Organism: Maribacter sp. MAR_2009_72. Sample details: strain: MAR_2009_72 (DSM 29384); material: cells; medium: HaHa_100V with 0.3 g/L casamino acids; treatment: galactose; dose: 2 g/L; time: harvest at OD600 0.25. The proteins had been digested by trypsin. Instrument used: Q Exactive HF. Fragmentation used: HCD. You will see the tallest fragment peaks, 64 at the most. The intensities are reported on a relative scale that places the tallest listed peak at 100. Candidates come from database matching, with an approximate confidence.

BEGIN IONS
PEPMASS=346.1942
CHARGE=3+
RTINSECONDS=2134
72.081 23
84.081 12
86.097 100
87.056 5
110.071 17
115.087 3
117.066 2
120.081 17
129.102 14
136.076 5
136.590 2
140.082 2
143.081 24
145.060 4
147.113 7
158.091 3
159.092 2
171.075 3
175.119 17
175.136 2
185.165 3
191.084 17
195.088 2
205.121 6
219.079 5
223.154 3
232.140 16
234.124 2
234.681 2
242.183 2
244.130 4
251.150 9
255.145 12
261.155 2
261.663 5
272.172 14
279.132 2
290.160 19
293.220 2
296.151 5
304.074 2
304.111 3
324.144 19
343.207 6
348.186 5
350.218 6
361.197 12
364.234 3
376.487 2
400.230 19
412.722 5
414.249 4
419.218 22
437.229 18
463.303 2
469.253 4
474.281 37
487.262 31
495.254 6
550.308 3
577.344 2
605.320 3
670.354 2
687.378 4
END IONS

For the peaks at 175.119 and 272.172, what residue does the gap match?
gap=97.053; residue=proline (P); residue mass=97.053

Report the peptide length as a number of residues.
Residue count: 9.

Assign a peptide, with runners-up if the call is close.
HWLISGAPR (prob. 0.99)

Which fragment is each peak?
86.097 is Imm-L/I, 110.071 is Imm-H, 117.066 is int(SG-CO), 136.590 is y2++, 145.060 is int(SG), 158.091 is y1-NH3, 159.092 is Imm-W, 175.119 is y1, 255.145 is y2-NH3, 272.172 is y2, 296.151 is a2, 324.144 is b2, 343.207 is y3, 400.230 is y4, 419.218 is b3-H2O, 437.229 is b3, 469.253 is y5-H2O, 487.262 is y5, 550.308 is b4

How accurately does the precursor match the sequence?
Theoretical m/z = 346.1944, thus error = -0.6 ppm.